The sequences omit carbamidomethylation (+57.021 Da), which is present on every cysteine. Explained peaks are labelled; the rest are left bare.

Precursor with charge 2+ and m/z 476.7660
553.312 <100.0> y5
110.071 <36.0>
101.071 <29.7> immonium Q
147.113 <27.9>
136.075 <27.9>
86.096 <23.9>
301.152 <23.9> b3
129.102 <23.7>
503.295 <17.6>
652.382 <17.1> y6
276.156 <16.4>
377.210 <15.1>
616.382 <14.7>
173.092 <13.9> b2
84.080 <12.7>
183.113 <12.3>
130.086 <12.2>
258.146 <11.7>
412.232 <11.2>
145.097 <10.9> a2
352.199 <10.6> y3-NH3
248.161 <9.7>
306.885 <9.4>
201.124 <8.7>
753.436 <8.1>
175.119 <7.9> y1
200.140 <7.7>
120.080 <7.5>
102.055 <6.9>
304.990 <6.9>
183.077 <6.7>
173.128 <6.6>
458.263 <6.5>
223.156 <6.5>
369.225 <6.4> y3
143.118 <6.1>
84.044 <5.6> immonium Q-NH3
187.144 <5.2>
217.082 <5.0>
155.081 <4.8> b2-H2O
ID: TAQVPSPPR
Conf.: high
Mods: none
Elemental formula: C41H69N13O13
Error: +3.8 ppm
Explained intensity: 38%
Cleavages seen: 5 of 8
Protein: Apoptotic chromatin condensation inducer in the nucleus (ACIN1, Q9UKV3)
Species: Homo sapiens

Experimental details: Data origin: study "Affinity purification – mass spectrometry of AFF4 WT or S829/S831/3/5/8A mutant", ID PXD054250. Sample: Homo sapiens. The sample: strain: HEK293T; material: cells; treatment: insulin; dose: 100 nM; time: 30 min; extract: anti-FLAG immunoprecipitation. Protease for the digest: trypsin. Source instrument: Orbitrap Fusion Lumos. Fragment m/z values are singly charged equivalents where a charge could be assigned, and as recorded otherwise.